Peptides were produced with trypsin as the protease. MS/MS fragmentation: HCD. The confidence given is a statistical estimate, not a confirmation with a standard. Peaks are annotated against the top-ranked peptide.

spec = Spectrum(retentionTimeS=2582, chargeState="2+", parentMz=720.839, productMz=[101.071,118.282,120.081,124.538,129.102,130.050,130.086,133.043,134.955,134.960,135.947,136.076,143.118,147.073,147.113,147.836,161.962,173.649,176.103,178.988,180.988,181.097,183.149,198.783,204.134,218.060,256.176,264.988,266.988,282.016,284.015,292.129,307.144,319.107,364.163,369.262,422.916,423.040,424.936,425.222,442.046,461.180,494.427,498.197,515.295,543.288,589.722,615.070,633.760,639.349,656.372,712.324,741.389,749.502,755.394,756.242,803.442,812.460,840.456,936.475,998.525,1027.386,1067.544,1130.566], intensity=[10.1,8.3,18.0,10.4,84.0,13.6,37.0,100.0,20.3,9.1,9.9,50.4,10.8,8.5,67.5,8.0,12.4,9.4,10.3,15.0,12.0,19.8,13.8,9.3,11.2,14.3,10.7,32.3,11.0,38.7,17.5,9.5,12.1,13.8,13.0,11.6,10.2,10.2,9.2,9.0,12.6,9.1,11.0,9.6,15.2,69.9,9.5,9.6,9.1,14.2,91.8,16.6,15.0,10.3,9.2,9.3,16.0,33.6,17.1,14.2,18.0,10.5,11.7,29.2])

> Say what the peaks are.
* 120.081 = immonium F
* 129.102 = y1-H2O
* 130.086 = y1-NH3
* 133.043 = immonium C(cam)
* 147.113 = y1
* 256.176 = b2
* 307.144 = y2
* 364.163 = y3
* 369.262 = b3
* 461.180 = y4-NH3
* 639.349 = b6-NH3
* 656.372 = b6
* 712.324 = parent-NH3^2+
* 803.442 = b7

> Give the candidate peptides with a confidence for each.
RVLTADFC[+57.0215]NGC[+57.0215]K - very high